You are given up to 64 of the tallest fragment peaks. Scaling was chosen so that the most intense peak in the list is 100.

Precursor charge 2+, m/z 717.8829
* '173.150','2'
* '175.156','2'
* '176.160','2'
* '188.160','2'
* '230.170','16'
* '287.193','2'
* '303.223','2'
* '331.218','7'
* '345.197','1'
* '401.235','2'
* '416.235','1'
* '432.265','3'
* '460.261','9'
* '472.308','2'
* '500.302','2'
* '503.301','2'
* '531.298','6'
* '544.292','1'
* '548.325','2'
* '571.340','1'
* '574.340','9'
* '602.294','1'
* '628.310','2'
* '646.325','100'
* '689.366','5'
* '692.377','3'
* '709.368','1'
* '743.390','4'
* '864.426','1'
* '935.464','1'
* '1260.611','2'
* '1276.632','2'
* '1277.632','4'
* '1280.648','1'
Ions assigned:
345.197: b1
416.235: b2
544.292: b3
574.340: y3-H2O
689.366: y4-H2O
709.368: p-NH3++
230.170: cleaved tag
Matches:
1. [TMT6plex]-DAQSPDESK[TMT6plex] [toss-up]
Measured neutral mass: 1433.751 Da

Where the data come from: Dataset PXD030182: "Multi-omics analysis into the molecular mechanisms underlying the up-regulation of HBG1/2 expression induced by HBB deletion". The sample was sourced from Homo sapiens. Proteolytic enzyme: trypsin. The measurements used LTQ Orbitrap as the mass spectrometer and HCD for fragmentation.